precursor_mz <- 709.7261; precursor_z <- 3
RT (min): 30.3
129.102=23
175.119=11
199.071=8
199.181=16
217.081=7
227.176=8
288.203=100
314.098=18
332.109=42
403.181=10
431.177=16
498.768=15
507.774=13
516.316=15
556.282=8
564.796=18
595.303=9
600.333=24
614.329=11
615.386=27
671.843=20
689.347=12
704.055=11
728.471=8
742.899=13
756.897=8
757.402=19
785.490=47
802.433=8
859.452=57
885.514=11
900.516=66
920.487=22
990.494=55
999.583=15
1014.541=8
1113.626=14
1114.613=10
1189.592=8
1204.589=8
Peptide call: ILERMNKENVDGLVIDLR, very strong
Modified residues: none; Formula: C91H159N27O29S; Monoisotopic mass: 2126.1518 Da; Precursor error: +2.2 ppm; Bonds covered: 11 of 17; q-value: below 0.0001; Observed mass: 2126.156 Da; Order not shown by the fragments: E3-N6, K7-E8, I15-D16
Interpreted peaks: {"175.12": "y1", "288.20": "y2", "516.32": "y4", "615.39": "y5", "728.47": "y6", "785.49": "y7", "900.52": "y8", "999.58": "y9", "1113.63": "y10", "227.18": "b2", "757.40": "b6", "1014.54": "b8", "507.77": "b8²⁺", "564.80": "b9²⁺", "614.33": "b10²⁺", "671.84": "b11²⁺", "756.90": "b13²⁺", "920.49": "b16²⁺", "498.77": "b8-H2O²⁺", "556.28": "b9-NH3²⁺", "199.18": "a2", "704.06": "precursor-NH3³⁺"}

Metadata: This sample is of Akkermansia muciniphila ATCC BAA-835 origin. Sample conditions: strain: MucT (ATCC BAA-835); material: cells; medium: basal medium; treatment: vehicle control; time: 21 h. Proteolytic enzyme: trypsin. How were the spectra acquired? On Orbitrap Exploris 480, using HCD.